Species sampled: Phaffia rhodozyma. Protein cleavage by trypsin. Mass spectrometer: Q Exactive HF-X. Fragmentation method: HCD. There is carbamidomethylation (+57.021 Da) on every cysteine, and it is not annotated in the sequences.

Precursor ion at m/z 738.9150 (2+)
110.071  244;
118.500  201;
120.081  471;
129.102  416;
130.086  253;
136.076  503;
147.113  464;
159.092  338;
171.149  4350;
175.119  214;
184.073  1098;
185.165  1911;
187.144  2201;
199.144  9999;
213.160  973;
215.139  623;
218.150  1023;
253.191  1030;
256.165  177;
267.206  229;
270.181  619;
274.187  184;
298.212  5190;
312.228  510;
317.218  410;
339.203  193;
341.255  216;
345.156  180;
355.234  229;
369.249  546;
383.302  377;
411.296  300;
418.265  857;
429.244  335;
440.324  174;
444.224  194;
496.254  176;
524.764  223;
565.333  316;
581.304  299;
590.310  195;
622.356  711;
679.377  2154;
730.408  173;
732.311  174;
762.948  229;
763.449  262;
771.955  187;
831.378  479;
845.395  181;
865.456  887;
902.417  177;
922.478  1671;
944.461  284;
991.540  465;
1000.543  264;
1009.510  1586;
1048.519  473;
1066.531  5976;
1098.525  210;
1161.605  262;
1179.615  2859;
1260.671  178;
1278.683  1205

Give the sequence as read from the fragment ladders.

For precursor m/z 738.9150 and charge 2+: neutral mass 1475.815 Da.

With water plus a proton (19.018) as the starting point, the y ladder from the C-terminus reads:
y1 147.113: +128.095 = K
y2 218.150: +71.037 = A
y3 317.218: +99.068 = V
y4 418.265: +101.047 = T
y5 565.333: +147.068 = F
y6 622.356: +57.023 = G
y7 679.377: +57.021 = G
y8 865.456: +186.079 = W
y9 922.478: +57.022 = G
y10 1009.510: +87.032 = S
y11 1066.531: +57.021 = G
y12 1179.615: +113.084 = L/I
y13 1278.683: +99.068 = V
Spacing between the final y ion and MH+: 198.14 = possibly V + V

The b series is read from the N-terminus and starts from a proton (1.007):
b2 199.144: +198.137 = possibly V + V
b3 298.212: +99.068 = V
b4 411.296: +113.084 = L/I

These singly charged ions give only part of the sequence: (198.137 Da)VLGSGWGGFTVAK. I and L are not distinguished.

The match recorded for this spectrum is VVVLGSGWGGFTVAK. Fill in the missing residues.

198.137: VV, 198.137 by calculation
Calculated mass 1475.814 Da; observed 1475.815 Da.

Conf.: 0.99
Fragment annotation:
120.08,imm(F)
129.10,y1-18
130.09,y1-17
147.11,y1
159.09,imm(W)
171.15,a2
185.17,int VL-28
199.14,b2
213.16,int VL
218.15,y2
270.18,int VLG
298.21,b3
312.23,int VVL
317.22,y3
369.25,int VVLG
383.30,a4
411.30,b4
418.27,y4
496.25,y10-18(2+)
524.76,y11-18(2+)
565.33,y5
581.30,y12-18(2+)
590.31,y12(2+)
622.36,y6
679.38,y7
865.46,y8
922.48,y9
1009.51,y10
1048.52,y11-18
1066.53,y11
1161.61,y12-18
1179.62,y12
1260.67,y13-18
1278.68,y13